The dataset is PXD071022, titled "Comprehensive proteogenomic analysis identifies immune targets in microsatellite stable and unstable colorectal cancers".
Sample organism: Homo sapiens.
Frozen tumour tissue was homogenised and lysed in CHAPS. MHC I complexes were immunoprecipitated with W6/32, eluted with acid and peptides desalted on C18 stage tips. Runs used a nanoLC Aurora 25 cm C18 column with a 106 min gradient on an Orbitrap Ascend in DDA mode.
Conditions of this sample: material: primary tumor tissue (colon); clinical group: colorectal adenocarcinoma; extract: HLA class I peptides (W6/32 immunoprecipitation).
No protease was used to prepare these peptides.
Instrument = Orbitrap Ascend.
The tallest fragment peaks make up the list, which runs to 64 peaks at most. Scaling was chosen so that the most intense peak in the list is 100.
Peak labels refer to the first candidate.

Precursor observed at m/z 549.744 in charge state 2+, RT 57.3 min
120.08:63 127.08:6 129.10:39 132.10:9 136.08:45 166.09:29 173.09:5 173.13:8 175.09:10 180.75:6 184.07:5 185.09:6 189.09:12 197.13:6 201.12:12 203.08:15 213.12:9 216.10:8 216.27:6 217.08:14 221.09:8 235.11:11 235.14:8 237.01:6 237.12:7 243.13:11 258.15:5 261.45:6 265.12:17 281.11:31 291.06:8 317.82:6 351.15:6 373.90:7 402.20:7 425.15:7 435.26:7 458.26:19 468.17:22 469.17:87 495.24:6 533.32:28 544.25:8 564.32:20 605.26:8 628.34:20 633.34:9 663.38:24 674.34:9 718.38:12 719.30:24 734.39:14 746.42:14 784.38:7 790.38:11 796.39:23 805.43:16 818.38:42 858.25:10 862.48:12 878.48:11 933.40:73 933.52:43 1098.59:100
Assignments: 166.09: y1 +F, 281.11: y2 +D, 258.15: b2 +KE, 605.26: b5 +MTD, 719.30: b7 +GG, 818.38: b8 +V, 933.40: b9 +D, 351.15: b7-H2O²⁺, 790.38: a8, 120.08: F immonium
Assignment: KEMTDGGVDF
Conf.: high, 99%
Also possible: n/a
Modified residues: none
Calculated mass: 1097.4699 Da
Matched intensity: 26%
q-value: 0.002
Neutral mass: 1097.473 Da
Residues the ladder does not order: K1-E2, M3-D5